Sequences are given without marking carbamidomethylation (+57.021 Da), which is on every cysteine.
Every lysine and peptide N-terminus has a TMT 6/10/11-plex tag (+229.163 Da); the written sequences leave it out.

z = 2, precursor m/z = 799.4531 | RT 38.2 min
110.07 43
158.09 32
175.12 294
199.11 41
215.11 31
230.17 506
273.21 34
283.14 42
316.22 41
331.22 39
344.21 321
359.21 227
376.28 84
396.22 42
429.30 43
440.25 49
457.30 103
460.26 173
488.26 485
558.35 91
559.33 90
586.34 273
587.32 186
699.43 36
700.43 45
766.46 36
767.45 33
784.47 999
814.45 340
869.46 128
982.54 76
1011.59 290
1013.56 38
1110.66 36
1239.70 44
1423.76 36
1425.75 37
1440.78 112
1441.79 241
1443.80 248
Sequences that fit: {"EEVPAGGIITGIGR": 0.90}
Modified residues: only the fixed ones; Chemical formula: C67[13C]4H121N18[15N]O22; Monoisotopic mass: 1596.9038 Da; Backbone bonds with an ion: 6 of 13; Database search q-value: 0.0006; From protein: Methylcrotonoyl-CoA carboxylase beta chain, mitochondrial (mccc2, Q6NWI5); Position in protein: 115-128; Species: Danio rerio; Measured neutral mass: 1596.892 Da
Identified fragments:
230.17 tag ion
488.26 b2
175.12 y1
1011.59 y11
359.21 b1
587.32 b3
460.26 a2
869.46 b7
559.33 a3
982.54 b8
1239.70 y13
283.14 int. PAGG
396.22 int. PAGGI
331.22 a1
1110.66 y12
158.09 y1-NH3
215.11 y2-NH3

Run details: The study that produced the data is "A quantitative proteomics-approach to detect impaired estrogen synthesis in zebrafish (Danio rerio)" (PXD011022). Sample source (organism): Danio rerio. The proteins were cleaved with trypsin. The instrument in this experiment was Q Exactive.